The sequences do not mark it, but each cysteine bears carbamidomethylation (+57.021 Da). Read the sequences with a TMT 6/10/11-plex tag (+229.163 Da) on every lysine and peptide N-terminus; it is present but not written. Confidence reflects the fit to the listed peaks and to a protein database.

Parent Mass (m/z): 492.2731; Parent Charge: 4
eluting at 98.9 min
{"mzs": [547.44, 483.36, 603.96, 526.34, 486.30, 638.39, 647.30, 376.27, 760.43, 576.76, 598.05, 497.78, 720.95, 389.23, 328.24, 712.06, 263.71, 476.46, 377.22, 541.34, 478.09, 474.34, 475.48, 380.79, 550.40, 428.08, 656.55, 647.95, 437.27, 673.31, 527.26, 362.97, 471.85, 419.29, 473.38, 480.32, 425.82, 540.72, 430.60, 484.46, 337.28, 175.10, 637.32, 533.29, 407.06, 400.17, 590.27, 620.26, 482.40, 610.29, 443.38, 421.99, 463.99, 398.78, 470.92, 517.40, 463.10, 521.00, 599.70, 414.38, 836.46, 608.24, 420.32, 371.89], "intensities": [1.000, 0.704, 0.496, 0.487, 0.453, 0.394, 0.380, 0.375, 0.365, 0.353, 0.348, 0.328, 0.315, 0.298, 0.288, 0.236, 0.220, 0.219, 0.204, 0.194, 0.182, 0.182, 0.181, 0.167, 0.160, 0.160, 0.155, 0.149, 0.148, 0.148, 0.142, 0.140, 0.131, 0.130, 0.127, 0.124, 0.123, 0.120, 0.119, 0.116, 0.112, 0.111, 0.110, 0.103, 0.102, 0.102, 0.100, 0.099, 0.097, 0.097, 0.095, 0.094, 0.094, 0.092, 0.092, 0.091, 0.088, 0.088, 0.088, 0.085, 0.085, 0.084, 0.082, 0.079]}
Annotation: 175.10 y1, 371.89 y6-H2O++, 389.23 y3, 437.27 y7++, 483.36 b2, 484.46 b2 isotope, 497.78 b7++, 526.34 y4, 527.26 y4 isotope, 547.44 b8++, 598.05 b14+++, 603.96 b9++, 638.39 b4-NH3 or b10-H2O++, 647.30 b10++, 656.55 y11++, 673.31 y5, 720.95 b11++, 760.43 y6
Candidate peptides:
1. RPGDLPEVLSFHVDR (confidence 0.99)
Modifications: only the fixed ones
Molecular formula: C85[13C]4H141N24[15N]O25
Precursor mass error: -0.1 ppm
Matched intensity: 47%
Backbone bonds with an ion: 9 of 14
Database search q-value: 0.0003
Protein: Golgi-associated kinase 1A (GASK1A, Q9UFP1)
Position in protein: 322-336
Taxon: Homo sapiens
Neutral mass: 1965.063 Da
Stretches of unproven order: R1-P2, G3-D4, L5-E7, V13-D14

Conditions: Sample species: Homo sapiens. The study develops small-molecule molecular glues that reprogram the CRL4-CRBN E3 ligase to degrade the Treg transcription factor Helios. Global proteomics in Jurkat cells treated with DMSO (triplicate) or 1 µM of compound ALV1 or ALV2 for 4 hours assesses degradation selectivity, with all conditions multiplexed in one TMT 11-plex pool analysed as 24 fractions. Protease used: trypsin. MS/MS on Orbitrap Fusion Lumos, fragmentation by CID. Fragment m/z values are accurate only to about 0.5.